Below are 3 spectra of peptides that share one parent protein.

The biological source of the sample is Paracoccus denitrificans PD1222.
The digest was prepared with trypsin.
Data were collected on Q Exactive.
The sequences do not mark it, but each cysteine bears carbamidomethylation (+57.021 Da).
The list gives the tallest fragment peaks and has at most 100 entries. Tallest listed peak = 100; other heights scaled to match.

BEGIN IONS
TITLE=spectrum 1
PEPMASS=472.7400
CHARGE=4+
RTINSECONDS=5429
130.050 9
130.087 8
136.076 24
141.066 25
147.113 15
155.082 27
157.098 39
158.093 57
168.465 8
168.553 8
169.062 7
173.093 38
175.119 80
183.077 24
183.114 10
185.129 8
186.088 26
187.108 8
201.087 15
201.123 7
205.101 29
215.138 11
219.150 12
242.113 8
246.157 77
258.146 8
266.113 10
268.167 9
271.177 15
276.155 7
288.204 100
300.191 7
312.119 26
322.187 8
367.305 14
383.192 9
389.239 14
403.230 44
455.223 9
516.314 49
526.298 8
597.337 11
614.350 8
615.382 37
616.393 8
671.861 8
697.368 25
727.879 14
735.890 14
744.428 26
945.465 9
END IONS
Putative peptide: NATMQDFRDVIAHLEK - 99%
Matched peaks:
130.09	y1-17
147.11	y1
158.09	a2
169.06	b2-17
186.09	b2
258.15	y2-18
276.16	y2
389.24	y3
526.30	y4
597.34	y5
614.35	y10^2
671.86	y11^2
735.89	y12^2

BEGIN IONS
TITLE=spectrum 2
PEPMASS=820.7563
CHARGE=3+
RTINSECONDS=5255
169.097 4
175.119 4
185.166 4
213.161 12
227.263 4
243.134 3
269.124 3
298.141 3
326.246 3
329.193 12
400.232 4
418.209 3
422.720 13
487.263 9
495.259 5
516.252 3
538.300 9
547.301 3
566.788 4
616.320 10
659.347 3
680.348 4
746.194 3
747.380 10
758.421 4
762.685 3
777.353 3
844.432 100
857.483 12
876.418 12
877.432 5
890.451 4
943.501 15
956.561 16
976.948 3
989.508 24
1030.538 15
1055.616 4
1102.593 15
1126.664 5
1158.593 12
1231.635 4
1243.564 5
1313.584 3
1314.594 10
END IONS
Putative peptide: VPGHEIGGEIIEAGASVPAEFAPGR - 99%
Matched peaks:
169.10	int. PA
175.12	y1
243.13	int. EI
298.14	int. PAE
329.19	y3
400.23	y4
422.72	y8^2
495.26	b10^2
547.30	y5
616.32	b12^2
680.35	b14^2
747.38	b8
844.43	y8
876.42	b9
943.50	y9
989.51	b10
1030.54	y10
1102.59	b11
1158.59	y12
1231.64	b12

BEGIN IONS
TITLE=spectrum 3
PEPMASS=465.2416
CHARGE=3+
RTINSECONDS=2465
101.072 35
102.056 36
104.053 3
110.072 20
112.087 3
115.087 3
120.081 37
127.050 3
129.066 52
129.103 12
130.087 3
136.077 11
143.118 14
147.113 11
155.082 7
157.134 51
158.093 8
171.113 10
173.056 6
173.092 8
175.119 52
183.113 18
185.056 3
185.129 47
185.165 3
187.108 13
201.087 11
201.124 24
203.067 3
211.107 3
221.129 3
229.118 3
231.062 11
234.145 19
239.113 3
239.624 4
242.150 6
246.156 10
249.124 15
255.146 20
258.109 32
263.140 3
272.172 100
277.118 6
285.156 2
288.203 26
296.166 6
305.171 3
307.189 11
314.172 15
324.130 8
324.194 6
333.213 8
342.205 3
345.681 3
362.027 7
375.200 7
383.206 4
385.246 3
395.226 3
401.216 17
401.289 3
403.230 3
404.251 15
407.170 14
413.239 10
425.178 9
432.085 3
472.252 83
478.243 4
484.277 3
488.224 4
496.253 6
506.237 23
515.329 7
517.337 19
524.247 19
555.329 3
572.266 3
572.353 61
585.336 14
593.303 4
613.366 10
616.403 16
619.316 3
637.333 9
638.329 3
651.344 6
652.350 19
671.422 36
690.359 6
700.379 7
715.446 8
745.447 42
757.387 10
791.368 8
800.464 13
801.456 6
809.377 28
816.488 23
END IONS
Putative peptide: EGHTVIGDIAEPR - 99%
Matched peaks:
102.06	a1
110.07	Imm-H
112.09	Imm-R-17
158.09	y1-17
175.12	y1
255.15	y2-17
272.17	y2
314.17	int. IAE
324.13	b3
383.21	y3-18
401.22	y3
407.17	b4-18
425.18	b4
472.25	y4
496.25	a5
506.24	b5-18
524.25	b5
585.34	y5
619.32	b6-18
637.33	b6
757.39	y7
791.37	b8-18
809.38	b8

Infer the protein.
Alcohol dehydrogenase, zinc-binding domain protein (Pden_4931, A1BBU7).

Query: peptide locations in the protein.
EGHTVIGDIAEPR (9-21), VPGHEIGGEIIEAGASVPAEFAPGR (56-80), NATMQDFRDVIAHLEK (284-299).

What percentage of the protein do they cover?
Coverage by residue: 54 of 337 (16%).